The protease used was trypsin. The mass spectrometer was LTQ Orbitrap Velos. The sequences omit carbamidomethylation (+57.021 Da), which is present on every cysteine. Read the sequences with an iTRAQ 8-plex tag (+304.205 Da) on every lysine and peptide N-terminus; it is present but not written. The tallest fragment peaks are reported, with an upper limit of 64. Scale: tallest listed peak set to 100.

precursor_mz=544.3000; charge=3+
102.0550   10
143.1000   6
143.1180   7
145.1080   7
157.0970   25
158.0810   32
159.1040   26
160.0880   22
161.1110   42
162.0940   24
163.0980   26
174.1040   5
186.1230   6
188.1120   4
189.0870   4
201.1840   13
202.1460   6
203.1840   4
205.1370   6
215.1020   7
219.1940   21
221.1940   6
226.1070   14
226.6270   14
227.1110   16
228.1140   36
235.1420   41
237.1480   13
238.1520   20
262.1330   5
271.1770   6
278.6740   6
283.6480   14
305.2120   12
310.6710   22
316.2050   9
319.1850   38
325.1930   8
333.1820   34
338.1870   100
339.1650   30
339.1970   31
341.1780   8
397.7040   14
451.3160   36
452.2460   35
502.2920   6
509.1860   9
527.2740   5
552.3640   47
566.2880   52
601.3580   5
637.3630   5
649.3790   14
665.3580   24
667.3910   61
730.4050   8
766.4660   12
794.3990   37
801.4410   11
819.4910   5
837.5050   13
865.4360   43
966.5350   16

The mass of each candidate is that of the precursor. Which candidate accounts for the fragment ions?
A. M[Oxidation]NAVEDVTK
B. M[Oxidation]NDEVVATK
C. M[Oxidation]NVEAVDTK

M[Oxidation]NVEAVDTK (C). Compare the matched b and y ions: 6 for A, 4 for B and 10 for C.

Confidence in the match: 0.99
Labelled peaks: 102.0550 = imm(E), 305.2120 = tag ion, 325.1930 = y3-H2O(2+), 451.3160 = y1, 452.2460 = b1, 502.2920 = b2-CH4SO, 552.3640 = y2, 566.2880 = b2, 601.3580 = b3-CH4SO, 637.3630 = a3, 649.3790 = y3-H2O, 665.3580 = b3, 667.3910 = y3, 730.4050 = b4-CH4SO, 766.4660 = y4, 794.3990 = b4, 801.4410 = b5-CH4SO, 819.4910 = y5-H2O, 865.4360 = b5, 966.5350 = y6